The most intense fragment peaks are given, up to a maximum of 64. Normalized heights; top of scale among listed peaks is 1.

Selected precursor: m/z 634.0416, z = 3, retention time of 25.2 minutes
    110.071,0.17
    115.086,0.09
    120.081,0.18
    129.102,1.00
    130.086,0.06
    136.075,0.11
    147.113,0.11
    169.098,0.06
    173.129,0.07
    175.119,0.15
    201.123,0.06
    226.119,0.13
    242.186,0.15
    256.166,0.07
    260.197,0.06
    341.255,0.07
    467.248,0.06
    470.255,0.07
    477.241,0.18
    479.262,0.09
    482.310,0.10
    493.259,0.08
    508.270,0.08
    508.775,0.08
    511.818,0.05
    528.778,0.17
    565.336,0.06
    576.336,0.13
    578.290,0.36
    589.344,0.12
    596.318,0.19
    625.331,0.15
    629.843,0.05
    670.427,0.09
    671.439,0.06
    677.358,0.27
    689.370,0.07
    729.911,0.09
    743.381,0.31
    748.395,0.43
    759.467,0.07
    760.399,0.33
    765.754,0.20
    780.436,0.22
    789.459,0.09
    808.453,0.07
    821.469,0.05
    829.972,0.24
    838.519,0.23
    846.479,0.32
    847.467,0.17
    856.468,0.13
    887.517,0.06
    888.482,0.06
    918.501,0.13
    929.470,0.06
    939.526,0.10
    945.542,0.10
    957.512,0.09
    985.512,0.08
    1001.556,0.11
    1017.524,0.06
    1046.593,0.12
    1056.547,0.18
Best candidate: LKVTSLEKNQTVADIIK
Conf.: confident, 99%
Formula: C84H150N22O27
Monoisotopic mass: 1899.1041 Da
Precursor error: -0.6 ppm
Matched intensity: 26%
Cleavages seen: 9 of 16
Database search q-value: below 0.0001
Residues the ladder does not order: L1-K2, S5-E7, T11-I15
Peak annotations: 129.102 is y1-H2O, 130.086 is y1-NH3, 147.113 is y1, 242.186 is b2, 256.166 is b5-H2O^2, 260.197 is y2, 341.255 is b3, 565.336 is y10^2, 729.911 is y13^2, 759.467 is y7, 780.436 is y14^2, 829.972 is y15^2, 887.517 is y8, 1001.556 is y9
Further peaks fit a co-eluting peptide: KNGLEFAPQAVAVTGTGSR (3+, m/z 635.00): 175.119 is y1, 477.241 is y5, 578.290 is y6, 677.358 is y7, 748.395 is y8, 760.399 is b7, 847.467 is y9, 918.501 is y10, 985.512 is b9, 1056.547 is b10

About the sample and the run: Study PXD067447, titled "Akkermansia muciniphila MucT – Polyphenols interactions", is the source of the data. The analysed material came from Akkermansia muciniphila ATCC BAA-835. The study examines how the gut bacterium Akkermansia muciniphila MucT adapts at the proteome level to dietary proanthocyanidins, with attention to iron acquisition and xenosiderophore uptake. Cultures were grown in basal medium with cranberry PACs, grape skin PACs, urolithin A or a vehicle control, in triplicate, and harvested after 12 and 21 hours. Experimental condition: strain: MucT (ATCC BAA-835); material: cells; medium: basal medium; treatment: vehicle control; time: 21 h. Proteolytic enzyme: trypsin. Instrument = Orbitrap Exploris 480; fragmentation = HCD.